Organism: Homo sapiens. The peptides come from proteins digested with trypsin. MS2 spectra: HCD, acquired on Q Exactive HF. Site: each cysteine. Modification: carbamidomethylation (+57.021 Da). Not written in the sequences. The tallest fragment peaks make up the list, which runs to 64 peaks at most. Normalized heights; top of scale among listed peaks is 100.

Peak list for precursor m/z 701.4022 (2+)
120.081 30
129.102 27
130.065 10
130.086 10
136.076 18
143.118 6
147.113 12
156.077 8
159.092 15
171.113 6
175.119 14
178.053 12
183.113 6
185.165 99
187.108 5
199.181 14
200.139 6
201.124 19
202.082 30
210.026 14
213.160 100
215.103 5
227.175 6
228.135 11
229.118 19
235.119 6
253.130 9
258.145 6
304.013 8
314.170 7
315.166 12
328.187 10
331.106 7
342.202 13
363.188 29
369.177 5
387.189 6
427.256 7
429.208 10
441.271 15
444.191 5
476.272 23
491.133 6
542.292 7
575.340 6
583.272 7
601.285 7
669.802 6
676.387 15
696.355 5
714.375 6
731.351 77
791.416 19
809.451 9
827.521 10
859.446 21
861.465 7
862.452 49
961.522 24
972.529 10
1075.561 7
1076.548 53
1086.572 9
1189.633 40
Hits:
1. VLIDVAN(+0.98)TVISEK - strong
PTMs: deamidation on N7; Formula: C62H108N14O22; Monoisotopic mass: 1400.7763 Da; Intensity explained: 59%; Bonds covered: 10 of 12
Annotation: 147.113 = y1 | 363.188 = y3 | 476.272 = y4 | 575.340 = y5 | 676.387 = y6 | 791.416 = y7 | 862.452 = y8 | 961.522 = y9 | 1076.548 = y10 | 1189.633 = y11 | 213.160 = b2 | 441.271 = b4 | 129.102 = y1-18 | 130.086 = y1-17 | 258.145 = y2-18 | 185.165 = a2 | 143.118 = int(VA-28) | 171.113 = int(VA) | 183.113 = int(TV-18) | 187.108 = int(DV-28) | 199.181 = int(LI-28) | 201.124 = int(TV) | 215.103 = int(DV) | 227.175 = int(LI) | 229.118 = int(ID) | 328.187 = int(IDV) | 342.202 = int(LID) | 387.189 = int(VAN(+0.98)T)